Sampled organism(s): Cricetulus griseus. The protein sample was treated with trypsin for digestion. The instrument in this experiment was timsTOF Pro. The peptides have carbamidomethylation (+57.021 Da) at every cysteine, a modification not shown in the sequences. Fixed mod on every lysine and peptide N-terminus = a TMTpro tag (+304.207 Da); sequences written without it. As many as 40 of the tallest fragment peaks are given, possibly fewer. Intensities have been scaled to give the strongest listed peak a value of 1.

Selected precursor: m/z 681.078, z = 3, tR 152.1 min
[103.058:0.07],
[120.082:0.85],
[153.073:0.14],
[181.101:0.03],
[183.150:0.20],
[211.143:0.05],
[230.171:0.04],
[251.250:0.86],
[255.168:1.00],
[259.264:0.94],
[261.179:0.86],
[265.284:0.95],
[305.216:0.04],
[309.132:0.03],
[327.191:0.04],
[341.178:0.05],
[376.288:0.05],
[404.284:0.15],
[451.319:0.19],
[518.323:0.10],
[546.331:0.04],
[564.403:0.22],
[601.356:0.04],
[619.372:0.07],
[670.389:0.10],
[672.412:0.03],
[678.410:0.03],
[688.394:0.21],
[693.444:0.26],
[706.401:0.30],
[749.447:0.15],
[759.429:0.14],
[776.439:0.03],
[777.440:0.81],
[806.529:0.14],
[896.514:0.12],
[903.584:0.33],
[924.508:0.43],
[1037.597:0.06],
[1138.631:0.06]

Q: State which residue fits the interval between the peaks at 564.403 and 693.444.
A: The spacing comes out at 129.041. That corresponds to glutamate (E), residue mass 129.043.

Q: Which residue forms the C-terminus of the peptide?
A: Lysine, K.

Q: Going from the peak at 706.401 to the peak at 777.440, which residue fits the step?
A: With a residue mass of 71.037, alanine (A) matches the gap of 71.039.

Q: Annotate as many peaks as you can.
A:
451.319 → y1
564.403 → y2
693.444 → y3
806.529 → y4
903.584 → y5
404.284 → b1
518.323 → b2
619.372 → b3
706.401 → b4
777.440 → b5
924.508 → b6
1037.597 → b7
1138.631 → b8
601.356 → b3-H2O
688.394 → b4-H2O
759.429 → b5-H2O
376.288 → a1
678.410 → a4
749.447 → a5
896.514 → a6
183.150 → int. PL-CO
211.143 → int. PL
120.082 → Imm-F
305.216 → whole tag

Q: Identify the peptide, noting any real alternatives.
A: VNTSAFLTPLELK (very strong, 99%)

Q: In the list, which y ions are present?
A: y1, y2, y3, y4 and y5.

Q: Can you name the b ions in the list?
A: b1, b2, b3, b4, b5, b6, b7 and b8.